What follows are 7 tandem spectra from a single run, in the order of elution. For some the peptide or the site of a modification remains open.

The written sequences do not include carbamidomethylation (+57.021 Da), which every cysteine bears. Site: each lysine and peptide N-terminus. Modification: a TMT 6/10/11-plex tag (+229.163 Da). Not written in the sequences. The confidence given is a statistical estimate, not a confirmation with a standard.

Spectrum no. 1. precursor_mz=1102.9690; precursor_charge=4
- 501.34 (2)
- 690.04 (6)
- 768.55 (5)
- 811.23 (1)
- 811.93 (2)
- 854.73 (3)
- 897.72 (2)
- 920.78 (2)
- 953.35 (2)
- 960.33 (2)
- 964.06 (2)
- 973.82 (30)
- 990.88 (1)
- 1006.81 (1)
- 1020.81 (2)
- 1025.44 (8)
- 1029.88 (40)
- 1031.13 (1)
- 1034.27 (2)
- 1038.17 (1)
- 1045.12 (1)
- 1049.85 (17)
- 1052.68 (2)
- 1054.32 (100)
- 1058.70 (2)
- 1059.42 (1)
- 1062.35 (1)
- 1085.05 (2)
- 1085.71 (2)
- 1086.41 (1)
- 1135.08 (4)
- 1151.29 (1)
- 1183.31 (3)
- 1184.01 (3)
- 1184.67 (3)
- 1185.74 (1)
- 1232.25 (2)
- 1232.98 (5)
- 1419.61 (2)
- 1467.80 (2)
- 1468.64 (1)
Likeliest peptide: GVDEQSDS(ph)S(ph)EES(ph)EEEKPPEEDKEEEEEK
Assignment confidence: 0.50
Competing matches: GVDEQS(ph)DS(ph)S(ph)EESEEEKPPEEDKEEEEEK (prob. 0.10); GVDEQS(ph)DS(ph)SEES(ph)EEEKPPEEDKEEEEEK (prob. 0.10); GVDEQS(ph)DSS(ph)EES(ph)EEEKPPEEDKEEEEEK (prob. 0.10); anything else (prob. 0.20)
Observed mass: 4407.847 Da
Fragment ions for the leading candidate: 690.04 is y7²⁺, 854.73 is y15³⁺, 897.72 is y16³⁺, 920.78 is y17-H3PO4³⁺, 973.82 is y12²⁺, 1054.32 is b15²⁺, 1232.25 is b17-H3PO4²⁺

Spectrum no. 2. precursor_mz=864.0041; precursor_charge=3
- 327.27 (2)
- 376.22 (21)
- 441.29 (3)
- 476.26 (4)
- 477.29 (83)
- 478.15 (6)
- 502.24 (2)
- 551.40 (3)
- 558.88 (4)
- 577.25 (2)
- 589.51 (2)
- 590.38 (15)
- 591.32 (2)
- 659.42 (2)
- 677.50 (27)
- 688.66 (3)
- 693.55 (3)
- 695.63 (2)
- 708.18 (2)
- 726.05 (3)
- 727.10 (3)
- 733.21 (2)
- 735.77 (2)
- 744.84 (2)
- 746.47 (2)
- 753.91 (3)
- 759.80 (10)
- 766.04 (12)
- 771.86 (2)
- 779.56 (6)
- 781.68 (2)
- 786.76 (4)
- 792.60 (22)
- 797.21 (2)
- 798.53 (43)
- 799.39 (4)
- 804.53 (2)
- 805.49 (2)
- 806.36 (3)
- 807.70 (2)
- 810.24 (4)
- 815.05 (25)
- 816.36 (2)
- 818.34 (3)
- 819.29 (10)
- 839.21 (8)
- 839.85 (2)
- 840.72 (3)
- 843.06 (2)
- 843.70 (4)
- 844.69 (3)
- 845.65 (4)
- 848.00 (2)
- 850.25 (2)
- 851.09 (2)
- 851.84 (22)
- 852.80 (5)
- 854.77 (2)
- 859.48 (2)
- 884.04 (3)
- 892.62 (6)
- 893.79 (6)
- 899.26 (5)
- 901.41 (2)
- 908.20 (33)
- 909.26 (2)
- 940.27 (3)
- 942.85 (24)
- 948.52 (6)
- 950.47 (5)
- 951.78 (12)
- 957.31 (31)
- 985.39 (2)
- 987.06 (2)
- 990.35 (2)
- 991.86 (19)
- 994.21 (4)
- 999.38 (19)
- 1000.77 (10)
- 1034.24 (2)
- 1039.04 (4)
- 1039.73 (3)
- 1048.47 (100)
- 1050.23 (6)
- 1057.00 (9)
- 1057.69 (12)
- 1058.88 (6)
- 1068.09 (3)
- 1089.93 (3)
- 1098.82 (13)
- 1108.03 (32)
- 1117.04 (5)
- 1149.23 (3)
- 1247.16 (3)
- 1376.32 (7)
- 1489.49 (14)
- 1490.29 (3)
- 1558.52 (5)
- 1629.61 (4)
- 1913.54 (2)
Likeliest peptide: GT(ph)NS(ph)S(ph)DSEELS(ph)AGESITK
Assignment confidence: 0.45
Competing matches: GTNS(ph)S(ph)DS(ph)EELS(ph)AGESITK (prob. 0.25); GT(ph)NS(ph)SDS(ph)EELS(ph)AGESITK (prob. 0.15); GT(ph)NSS(ph)DS(ph)EELS(ph)AGESITK (prob. 0.10)
Observed mass: 2588.990 Da
Fragment ions for the leading candidate: 376.22 is y1, 477.29 is y2, 478.15 is y2 isotope, 502.24 is y8-H3PO4²⁺, 551.40 is y8²⁺, 558.88 is y9-H3PO4²⁺, 590.38 is y3, 591.32 is y3 isotope, 659.42 is y4-H2O, 677.50 is y4, 688.66 is b9²⁺, 815.05 is b12-H3PO4²⁺, 818.34 is b5-H3PO4, 843.70 is b13-H3PO4²⁺, 899.26 is b5-NH3, 908.20 is b14-H3PO4²⁺, 951.78 is b15-H3PO4²⁺, 957.31 is b14²⁺, 991.86 is b15-H2O²⁺, 1000.77 is b15²⁺, 1048.47 is b16-H2O²⁺, 1057.69 is b16²⁺, 1098.82 is b17-H2O²⁺, 1108.03 is b17²⁺, 1376.32 is b9, 1489.49 is b10, 1490.29 is b10 isotope, 1558.52 is b11-H3PO4, 1629.61 is b12-H3PO4, 1913.54 is b14

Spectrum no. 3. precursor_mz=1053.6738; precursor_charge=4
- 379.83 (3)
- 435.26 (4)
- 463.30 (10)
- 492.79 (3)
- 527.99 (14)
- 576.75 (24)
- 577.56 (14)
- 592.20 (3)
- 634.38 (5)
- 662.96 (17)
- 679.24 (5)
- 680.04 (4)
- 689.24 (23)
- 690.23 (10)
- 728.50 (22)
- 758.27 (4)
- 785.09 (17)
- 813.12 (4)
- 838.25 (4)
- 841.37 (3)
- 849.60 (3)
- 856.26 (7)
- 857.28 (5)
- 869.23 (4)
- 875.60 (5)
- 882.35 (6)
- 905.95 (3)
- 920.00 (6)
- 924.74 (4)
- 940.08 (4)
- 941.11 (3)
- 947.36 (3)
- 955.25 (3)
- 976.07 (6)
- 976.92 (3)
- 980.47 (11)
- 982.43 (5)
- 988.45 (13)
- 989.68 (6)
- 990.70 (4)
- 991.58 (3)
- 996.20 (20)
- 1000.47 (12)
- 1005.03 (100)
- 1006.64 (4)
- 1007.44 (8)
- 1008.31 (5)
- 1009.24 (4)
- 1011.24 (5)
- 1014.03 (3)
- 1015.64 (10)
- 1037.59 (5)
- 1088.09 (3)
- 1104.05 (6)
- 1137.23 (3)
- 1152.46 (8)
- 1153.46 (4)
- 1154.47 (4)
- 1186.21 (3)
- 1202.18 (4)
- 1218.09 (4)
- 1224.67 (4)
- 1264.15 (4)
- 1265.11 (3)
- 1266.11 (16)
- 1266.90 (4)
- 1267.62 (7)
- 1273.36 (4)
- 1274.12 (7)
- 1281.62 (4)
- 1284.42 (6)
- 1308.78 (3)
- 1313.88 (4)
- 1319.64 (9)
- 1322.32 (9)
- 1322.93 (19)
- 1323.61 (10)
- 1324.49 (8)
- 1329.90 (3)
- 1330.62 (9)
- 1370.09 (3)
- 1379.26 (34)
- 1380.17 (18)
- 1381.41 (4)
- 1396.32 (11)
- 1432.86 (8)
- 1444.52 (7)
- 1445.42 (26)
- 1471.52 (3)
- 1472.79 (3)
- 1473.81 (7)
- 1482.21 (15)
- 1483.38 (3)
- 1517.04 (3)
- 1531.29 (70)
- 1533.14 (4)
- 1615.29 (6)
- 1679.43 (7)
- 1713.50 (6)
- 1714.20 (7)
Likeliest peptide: GAES(ph)ENEEES(ph)PRQESS(ph)GEEIIMGDPAQS(ph)PESK
Assignment confidence: 0.35
Competing matches: GAES(ph)ENEEES(ph)PRQES(ph)SGEEIIMGDPAQS(ph)PESK (prob. 0.35); GAES(ph)ENEEESPRQES(ph)S(ph)GEEIIMGDPAQS(ph)PESK (prob. 0.10); GAESENEEES(ph)PRQES(ph)S(ph)GEEIIMGDPAQS(ph)PESK (prob. 0.05)
Observed mass: 4210.666 Da
Fragment ions for the leading candidate: 379.83 is y5-H3PO4²⁺, 463.30 is y2, 527.99 is y8-H3PO4²⁺, 576.75 is y8²⁺, 662.96 is y10²⁺, 689.24 is y4, 690.23 is y4 isotope, 728.50 is y11²⁺, 785.09 is y12²⁺, 976.07 is b15-H3PO4²⁺, 1088.09 is b17-H3PO4²⁺, 1152.46 is y8, 1153.46 is y8 isotope, 1266.11 is b19²⁺, 1267.62 is y9, 1284.42 is b9, 1322.93 is b20²⁺, 1323.61 is y21-H2O²⁺, 1379.26 is b21²⁺, 1444.52 is b22²⁺, 1713.50 is b28-H3PO4²⁺

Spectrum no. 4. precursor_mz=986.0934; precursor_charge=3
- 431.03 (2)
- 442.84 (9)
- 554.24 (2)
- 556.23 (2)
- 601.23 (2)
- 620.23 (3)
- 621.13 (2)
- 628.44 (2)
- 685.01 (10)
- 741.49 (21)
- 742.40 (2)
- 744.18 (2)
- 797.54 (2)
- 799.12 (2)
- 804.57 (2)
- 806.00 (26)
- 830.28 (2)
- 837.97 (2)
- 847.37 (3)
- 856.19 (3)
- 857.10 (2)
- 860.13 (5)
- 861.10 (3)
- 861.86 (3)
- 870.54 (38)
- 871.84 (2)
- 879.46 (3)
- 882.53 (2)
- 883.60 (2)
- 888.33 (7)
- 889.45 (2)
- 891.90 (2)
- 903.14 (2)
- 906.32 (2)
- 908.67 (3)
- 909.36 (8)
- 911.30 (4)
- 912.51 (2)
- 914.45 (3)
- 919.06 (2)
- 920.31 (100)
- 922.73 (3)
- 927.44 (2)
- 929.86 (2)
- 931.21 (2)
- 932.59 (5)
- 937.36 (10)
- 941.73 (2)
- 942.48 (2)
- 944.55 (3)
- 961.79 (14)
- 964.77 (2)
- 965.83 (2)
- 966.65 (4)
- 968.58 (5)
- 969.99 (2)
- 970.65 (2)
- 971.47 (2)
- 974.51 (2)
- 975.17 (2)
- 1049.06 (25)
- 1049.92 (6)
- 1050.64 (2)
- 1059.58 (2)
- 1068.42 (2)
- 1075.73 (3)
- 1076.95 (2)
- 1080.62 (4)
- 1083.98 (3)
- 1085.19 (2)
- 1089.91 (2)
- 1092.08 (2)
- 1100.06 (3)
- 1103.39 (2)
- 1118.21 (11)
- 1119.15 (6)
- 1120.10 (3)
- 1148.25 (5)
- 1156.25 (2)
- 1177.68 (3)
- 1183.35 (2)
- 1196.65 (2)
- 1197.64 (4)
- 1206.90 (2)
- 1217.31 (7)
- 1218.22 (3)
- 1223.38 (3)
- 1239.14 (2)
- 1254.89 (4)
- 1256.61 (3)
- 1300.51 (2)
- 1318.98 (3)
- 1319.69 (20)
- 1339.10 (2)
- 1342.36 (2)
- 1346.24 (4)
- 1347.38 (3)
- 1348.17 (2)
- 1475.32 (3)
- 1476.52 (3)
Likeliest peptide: KAPEPEEEIEEVEES(ph)EDEGED
Assignment confidence: 0.99
Competing matches: none close
Formula: C114[13C]8H189N24[15N]2O56P | Precursor error: -3.5 ppm | Observed mass: 2955.258 Da | Specificity: one end was not made by the enzyme
Fragment ions: 442.84 is b4²⁺, 685.01 is b8²⁺, 741.49 is b9²⁺, 806.00 is b10²⁺, 860.13 is y7, 861.10 is y7 isotope, 870.54 is b11²⁺, 920.31 is b12²⁺, 1049.06 is b14²⁺, 1118.21 is y9, 1119.15 is y9 isotope, 1148.25 is b16-H3PO4²⁺, 1217.31 is y10, 1218.22 is y10 isotope, 1318.98 is b18²⁺, 1346.24 is y11, 1347.38 is y11 isotope, 1475.32 is y12, 1476.52 is y12 isotope

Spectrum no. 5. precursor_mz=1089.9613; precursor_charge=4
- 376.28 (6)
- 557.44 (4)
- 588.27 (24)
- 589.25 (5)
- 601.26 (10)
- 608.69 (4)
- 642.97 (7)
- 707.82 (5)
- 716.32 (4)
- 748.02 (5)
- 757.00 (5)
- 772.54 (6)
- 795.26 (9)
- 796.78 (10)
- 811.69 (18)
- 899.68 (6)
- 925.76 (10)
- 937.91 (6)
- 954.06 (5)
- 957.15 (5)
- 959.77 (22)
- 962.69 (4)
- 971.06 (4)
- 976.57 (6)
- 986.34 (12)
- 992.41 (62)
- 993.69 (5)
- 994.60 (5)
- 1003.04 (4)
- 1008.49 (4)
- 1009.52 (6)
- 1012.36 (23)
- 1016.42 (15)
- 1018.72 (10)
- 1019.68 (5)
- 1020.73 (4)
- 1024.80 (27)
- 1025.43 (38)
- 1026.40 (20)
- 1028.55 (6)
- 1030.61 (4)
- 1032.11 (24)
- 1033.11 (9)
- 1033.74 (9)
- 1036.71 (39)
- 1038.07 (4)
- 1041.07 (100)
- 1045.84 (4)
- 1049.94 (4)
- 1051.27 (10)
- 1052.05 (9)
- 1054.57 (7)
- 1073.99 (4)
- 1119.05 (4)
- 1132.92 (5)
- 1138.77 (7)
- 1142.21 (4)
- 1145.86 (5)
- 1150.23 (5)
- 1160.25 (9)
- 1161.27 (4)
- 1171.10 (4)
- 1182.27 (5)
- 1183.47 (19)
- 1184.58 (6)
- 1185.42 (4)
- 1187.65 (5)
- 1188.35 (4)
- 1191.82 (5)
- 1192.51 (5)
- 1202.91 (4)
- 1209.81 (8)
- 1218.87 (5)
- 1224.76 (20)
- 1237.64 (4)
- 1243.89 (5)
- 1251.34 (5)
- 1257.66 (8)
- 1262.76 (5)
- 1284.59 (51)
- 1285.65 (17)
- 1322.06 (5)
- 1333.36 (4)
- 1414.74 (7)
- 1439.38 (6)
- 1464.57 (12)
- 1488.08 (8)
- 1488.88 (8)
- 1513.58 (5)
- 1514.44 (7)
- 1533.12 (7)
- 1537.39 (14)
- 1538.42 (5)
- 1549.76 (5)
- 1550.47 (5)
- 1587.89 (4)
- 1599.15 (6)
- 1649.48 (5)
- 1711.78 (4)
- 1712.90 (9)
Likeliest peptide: LEEPINEETPS(ph)QDEEEGVS(ph)DVES(ph)ERSQEQPDK
Assignment confidence: 0.35
Competing matches: LEEPINEETPS(ph)QDEEEGVS(ph)DVESERS(ph)QEQPDK (prob. 0.30); LEEPINEETPSQDEEEGVS(ph)DVES(ph)ERS(ph)QEQPDK (prob. 0.10); anything else (prob. 0.25)
Observed mass: 4355.816 Da
Fragment ions for the leading candidate: 376.28 is y1, 588.27 is y3, 589.25 is y3 isotope, 601.26 is b3, 707.82 is y10-H3PO4²⁺, 716.32 is y4, 772.54 is y11-H3PO4²⁺, 992.41 is y23-H3PO4³⁺ or y22³⁺, 1012.36 is y15-H3PO4²⁺ or y14²⁺, 1025.43 is y23³⁺ or b15²⁺, 1041.07 is b16-H3PO4²⁺ or y16-H3PO4²⁺, 1054.57 is b7, 1183.47 is b8, 1184.58 is b8 isotope, 1284.59 is b9, 1285.65 is b9 isotope, 1414.74 is y10-H3PO4, 1488.08 is y23-H3PO4²⁺, 1488.88 is y22²⁺, 1537.39 is y23²⁺

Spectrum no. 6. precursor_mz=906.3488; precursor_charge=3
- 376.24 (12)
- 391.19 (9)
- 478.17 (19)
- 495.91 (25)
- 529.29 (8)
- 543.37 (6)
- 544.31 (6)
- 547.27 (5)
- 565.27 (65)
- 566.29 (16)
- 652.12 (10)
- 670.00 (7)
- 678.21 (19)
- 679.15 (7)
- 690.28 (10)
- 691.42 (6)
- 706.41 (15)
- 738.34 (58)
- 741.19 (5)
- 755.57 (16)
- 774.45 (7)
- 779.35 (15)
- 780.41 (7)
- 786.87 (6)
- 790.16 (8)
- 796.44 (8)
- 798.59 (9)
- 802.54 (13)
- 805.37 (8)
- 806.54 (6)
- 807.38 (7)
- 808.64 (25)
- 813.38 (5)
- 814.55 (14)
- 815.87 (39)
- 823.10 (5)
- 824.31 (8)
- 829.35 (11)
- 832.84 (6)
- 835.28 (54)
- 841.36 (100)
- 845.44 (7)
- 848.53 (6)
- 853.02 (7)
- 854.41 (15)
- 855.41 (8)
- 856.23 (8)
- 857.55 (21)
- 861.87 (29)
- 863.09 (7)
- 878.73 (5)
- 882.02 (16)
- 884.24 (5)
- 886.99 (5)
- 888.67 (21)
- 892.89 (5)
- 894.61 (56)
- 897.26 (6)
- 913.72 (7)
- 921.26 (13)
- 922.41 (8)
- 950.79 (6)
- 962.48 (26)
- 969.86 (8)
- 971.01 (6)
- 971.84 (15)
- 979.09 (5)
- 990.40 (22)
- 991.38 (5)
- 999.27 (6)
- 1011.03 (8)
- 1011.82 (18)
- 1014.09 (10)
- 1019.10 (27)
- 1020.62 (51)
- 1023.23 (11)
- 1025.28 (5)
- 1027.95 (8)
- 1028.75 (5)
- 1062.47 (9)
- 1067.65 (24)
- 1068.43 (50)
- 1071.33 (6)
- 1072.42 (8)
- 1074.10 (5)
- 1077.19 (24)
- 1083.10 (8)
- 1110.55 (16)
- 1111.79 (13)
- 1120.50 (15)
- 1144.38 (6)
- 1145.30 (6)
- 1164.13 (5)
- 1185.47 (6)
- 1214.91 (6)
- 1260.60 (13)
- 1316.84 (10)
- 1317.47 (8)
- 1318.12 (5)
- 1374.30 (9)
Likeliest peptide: LSLFS(ph)DGDS(ph)S(ph)ESEDTLSSSER
Assignment confidence: 0.80
Competing matches: LS(ph)LFSDGDS(ph)S(ph)ESEDTLSSSER (prob. 0.05)
Observed mass: 2716.025 Da
Fragment ions for the leading candidate: 391.19 is y3, 478.17 is y4, 543.37 is b3, 565.27 is y5, 566.29 is y5 isotope, 678.21 is y6, 679.15 is y6 isotope, 690.28 is b4, 738.34 is y13-H3PO4²⁺, 755.57 is b11-H3PO4²⁺, 779.35 is y7, 780.41 is y7 isotope, 824.31 is y15-H3PO4²⁺, 857.55 is b5, 882.02 is y16-H3PO4²⁺, 894.61 is y8, 969.86 is b14²⁺, 1020.62 is b15²⁺, 1027.95 is b16-H3PO4²⁺, 1077.19 is b16²⁺, 1110.55 is y10, 1120.50 is b17²⁺, 1164.13 is b18²⁺

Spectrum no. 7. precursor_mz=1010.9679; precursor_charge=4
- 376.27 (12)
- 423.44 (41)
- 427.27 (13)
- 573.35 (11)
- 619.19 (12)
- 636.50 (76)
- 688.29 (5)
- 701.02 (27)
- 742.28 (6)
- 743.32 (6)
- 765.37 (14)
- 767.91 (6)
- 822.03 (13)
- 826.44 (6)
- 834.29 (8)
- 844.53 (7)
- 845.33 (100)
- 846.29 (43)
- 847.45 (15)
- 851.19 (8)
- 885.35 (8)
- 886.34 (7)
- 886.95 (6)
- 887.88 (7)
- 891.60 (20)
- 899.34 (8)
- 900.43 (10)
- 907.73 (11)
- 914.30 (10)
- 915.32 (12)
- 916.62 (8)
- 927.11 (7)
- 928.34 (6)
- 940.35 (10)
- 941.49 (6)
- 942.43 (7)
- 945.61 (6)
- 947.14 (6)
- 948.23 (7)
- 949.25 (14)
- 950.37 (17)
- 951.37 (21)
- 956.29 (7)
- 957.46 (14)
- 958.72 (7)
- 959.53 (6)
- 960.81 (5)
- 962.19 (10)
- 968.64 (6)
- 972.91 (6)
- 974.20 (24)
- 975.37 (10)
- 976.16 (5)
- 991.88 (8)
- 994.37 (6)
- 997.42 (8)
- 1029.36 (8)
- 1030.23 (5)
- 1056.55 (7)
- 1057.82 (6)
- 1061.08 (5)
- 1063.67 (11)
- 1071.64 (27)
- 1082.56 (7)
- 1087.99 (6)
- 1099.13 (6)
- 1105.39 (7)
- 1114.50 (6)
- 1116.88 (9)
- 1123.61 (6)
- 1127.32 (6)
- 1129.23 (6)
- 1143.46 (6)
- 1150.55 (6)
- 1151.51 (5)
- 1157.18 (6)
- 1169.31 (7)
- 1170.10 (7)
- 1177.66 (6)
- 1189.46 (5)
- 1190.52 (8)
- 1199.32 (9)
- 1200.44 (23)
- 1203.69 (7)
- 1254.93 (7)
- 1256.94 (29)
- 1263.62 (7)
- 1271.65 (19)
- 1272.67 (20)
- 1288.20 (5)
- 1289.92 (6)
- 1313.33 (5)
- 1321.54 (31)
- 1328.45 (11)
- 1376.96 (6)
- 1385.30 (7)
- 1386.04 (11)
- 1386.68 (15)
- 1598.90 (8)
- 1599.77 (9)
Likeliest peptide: ETINNLDTS(ph)SS(ph)DFTILQEIEEPSLEPENEK at M+1
Assignment confidence: 0.15
Competing matches: ETINNLDTS(ph)S(ph)SDFTILQEIEEPSLEPENEK at M+1 (prob. 0.15); ETINNLDTSS(ph)S(ph)DFTILQEIEEPSLEPENEK at M+1 (prob. 0.15); ETINNLDT(ph)SS(ph)SDFTILQEIEEPSLEPENEK at M+1 (prob. 0.10); anything else (prob. 0.45)
Observed mass: 4039.842 Da (M+1 peak)
Fragment ions for the leading candidate: 376.27 is y1, 423.44 is y5²⁺, 573.35 is b3, 619.19 is y3, 636.50 is y9²⁺, 701.02 is y10²⁺, 765.37 is y11²⁺, 822.03 is y12²⁺, 845.33 is y5, 846.29 is y5 isotope, 914.30 is b6, 950.37 is y14²⁺, 957.46 is y6-NH3, 974.20 is y6, 975.37 is y6 isotope, 1029.36 is b7, 1030.23 is b7 isotope, 1063.67 is y16²⁺, 1150.55 is b18-H3PO4²⁺, 1199.32 is b18²⁺ or b9-H3PO4, 1271.65 is y9 or b20-H3PO4²⁺, 1328.45 is y20²⁺

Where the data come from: The material is from Homo sapiens. Conditions of this sample: strain: HEK293T; material: cells; extract: phosphopeptide enrichment (Fe-NTA); fraction: 2. The digesting enzyme was trypsin. Fragmentation was carried out by CID, with Orbitrap Fusion Lumos as the instrument. The fragment scans are low resolution (about ±0.5 m/z).